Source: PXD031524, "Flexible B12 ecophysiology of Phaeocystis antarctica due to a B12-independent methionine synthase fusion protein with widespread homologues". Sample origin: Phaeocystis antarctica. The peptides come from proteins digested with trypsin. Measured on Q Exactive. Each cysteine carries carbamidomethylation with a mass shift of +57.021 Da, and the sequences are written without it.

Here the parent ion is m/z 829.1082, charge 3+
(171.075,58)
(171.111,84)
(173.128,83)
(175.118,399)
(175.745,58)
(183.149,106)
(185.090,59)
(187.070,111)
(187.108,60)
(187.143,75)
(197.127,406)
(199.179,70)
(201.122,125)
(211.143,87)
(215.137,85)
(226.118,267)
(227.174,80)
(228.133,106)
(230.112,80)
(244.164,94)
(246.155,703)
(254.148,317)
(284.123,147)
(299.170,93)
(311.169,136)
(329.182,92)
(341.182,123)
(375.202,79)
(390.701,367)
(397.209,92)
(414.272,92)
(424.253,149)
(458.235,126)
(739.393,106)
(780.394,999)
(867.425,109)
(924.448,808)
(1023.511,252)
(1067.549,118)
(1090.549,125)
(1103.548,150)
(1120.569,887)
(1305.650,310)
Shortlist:
1. GLGTLPDAISAALGQPVGSPPQPDAR 90%
Chemical formula: C108H177N31O36; Calculated mass: 2484.2973 Da; Error: +2.2 ppm; Backbone bonds with an ion: 12 of 25; Species: Phaeocystis antarctica; Precursor neutral mass: 2484.303 Da
Peak identities: 171.111: b2, 173.128: int(IS-CO), 175.118: y1, 183.149: int(LP-CO), 185.090: int(SP), 187.070: int(DA), 187.143: int(TL-CO), 197.127: int(PV), 201.122: int(IS), 211.143: int(LP), 215.137: int(TL), 226.118: int(QP), 228.133: b3, 230.112: int(SAA), 246.155: y2, 254.148: int(PVG), 284.123: int(PDA), 299.170: int(LGQ), 311.169: b4-H2O, 329.182: b4, 341.182: int(PVGS), 390.701: y7 2+, 397.209: int(LPDA), 424.253: b5-H2O, 458.235: y4, 780.394: y7, 867.425: y8, 924.448: y9, 1023.511: y10, 1103.548: y11-NH3, 1120.569: y11, 1305.650: y13